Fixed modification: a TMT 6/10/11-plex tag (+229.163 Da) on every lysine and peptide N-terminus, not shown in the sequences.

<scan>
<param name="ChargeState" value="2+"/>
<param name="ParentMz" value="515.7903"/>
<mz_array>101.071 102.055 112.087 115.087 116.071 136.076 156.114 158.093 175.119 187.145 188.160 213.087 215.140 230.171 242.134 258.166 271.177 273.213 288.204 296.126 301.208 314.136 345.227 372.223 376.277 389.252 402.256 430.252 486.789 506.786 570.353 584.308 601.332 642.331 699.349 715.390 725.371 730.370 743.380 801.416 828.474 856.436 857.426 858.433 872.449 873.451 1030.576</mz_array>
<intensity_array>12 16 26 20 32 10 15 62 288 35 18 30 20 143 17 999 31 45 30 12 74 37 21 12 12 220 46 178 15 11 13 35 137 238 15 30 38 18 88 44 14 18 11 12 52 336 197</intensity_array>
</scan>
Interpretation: AQ(deam)PDTLR, confident, 99%
Elemental formula: C41[13C]4H76N11[15N]O15
Protein: Rho-related GTP-binding protein RhoG (Rhog, P84096)
Residues: 121-127
Order not shown by the fragments: P3-D4
Annotation: y1 = 175.12, b4 = 642.33, y3 = 389.25, prec = 1030.58, b2 = 430.25, cleaved tag = 230.17, y5 = 601.33, b5 = 743.38, b1 = 301.21, y1-NH3 = 158.09, a2 = 402.26, a1 = 273.21, b5-H2O = 725.37, internal PDT = 314.14, internal TL-CO = 187.15, y5-NH3 = 584.31, y2-NH3 = 271.18, y2 = 288.20, internal PD = 213.09, immonium R-NH3 = 112.09, internal TL = 215.14, y6 = 730.37, y3-NH3 = 372.22, internal PDT-H2O = 296.13, prec-H2O²⁺ = 506.79

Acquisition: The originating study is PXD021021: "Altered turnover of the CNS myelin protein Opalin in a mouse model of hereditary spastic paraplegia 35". The biological source of the sample is Mus musculus. The study asks how loss of fatty acid 2-hydroxylase (FA2H), the cause of spastic paraplegia 35, changes the protein make-up of central nervous system myelin. Brain myelin from wild-type and FA2H knockout mice aged 6, 13 and 17 months was compared by TMT-labelled quantitative proteomics. Conditions of this sample: material: brain myelin; mixed conditions: wild type and FA2H knockout at 6, 13 and 17 months. Peptides were produced with trypsin as the protease. MS instrument: LTQ Orbitrap Velos. Fragments with a clear isotope pattern were recalculated as singly charged ions.